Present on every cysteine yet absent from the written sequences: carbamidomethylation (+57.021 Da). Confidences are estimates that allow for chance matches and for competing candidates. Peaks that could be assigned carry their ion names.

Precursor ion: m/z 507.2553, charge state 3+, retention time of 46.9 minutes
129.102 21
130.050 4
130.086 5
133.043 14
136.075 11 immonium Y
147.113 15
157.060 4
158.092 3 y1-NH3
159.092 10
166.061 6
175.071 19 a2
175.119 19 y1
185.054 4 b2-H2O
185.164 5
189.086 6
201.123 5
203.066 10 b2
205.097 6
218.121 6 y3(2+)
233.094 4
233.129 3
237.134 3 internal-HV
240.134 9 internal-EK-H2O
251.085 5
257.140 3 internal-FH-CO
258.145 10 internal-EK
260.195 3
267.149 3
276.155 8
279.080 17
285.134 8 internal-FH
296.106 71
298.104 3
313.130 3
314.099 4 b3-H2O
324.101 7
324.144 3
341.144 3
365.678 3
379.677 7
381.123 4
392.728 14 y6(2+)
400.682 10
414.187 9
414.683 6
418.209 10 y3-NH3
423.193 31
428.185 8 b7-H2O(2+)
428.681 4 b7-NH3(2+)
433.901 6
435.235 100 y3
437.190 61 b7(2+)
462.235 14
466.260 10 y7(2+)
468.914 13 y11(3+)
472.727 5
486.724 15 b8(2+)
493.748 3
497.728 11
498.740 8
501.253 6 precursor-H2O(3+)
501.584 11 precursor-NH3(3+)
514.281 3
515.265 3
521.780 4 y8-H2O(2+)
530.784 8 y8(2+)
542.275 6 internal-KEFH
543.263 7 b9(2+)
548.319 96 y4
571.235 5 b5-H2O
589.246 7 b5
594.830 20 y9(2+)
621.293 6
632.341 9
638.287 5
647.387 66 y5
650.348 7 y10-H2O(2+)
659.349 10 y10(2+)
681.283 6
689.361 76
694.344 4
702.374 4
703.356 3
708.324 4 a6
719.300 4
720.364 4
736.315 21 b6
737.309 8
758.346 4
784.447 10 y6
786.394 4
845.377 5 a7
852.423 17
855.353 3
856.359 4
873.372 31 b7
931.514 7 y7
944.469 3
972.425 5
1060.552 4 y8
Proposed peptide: DSEKEFHVLPYR
Probability correct: 99%
Mass error: -1.7 ppm | Backbone bonds with an ion: 10 of 11 | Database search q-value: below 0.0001 | Precursor neutral mass: 1518.744 Da | Stretches of unproven order: P10-Y11
Likely interfering peptide: CYGGLWEK (2+, m/z 506.73): y1 147.11, y2 276.16, b2 324.10, b3 381.12, y3 462.24, y5 632.34, y6 689.36, b6 737.31, y7 852.42

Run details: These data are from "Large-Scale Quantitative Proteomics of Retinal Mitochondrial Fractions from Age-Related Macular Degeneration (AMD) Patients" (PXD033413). The specimen is from Homo sapiens. The sample: material: retinal pigment epithelium, organelle-enriched fraction; clinical group: no AMD (Minnesota Grading System stage 1). Proteins were cut into peptides with trypsin. The spectra were recorded on Orbitrap Fusion Lumos.